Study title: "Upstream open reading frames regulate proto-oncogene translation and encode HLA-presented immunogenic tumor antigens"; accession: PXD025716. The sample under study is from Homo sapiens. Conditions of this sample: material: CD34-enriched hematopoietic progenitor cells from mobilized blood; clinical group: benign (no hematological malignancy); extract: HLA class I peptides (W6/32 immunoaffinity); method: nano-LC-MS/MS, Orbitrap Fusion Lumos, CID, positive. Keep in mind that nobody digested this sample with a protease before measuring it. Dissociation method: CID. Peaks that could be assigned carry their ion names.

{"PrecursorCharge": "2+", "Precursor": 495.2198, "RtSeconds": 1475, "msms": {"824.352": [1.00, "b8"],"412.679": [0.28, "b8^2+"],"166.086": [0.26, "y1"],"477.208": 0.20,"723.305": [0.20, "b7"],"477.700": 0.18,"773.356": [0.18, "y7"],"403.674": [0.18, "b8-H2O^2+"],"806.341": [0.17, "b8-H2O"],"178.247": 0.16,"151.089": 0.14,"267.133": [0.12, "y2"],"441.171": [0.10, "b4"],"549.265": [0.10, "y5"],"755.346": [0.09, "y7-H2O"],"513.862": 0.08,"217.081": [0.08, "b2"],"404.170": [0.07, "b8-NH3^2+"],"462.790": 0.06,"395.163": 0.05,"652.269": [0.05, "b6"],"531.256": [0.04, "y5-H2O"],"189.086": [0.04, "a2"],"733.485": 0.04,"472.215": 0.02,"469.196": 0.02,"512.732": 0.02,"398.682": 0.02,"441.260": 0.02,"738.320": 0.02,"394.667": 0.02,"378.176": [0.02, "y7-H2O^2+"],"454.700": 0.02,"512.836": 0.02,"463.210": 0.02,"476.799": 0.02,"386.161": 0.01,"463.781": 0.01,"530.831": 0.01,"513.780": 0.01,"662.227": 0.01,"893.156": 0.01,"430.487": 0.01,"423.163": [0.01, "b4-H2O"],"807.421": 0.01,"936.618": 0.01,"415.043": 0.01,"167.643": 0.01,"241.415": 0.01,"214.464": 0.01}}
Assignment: SESHPNATF
ID confidence: almost certain
Not ruled out: none
Elemental formula: C42H60N12O16 | Calculated monoisotopic mass: 988.4250 Da | Error: +0.0 ppm | Share of listed intensity explained: 70% | Bonds covered: 5 of 8 | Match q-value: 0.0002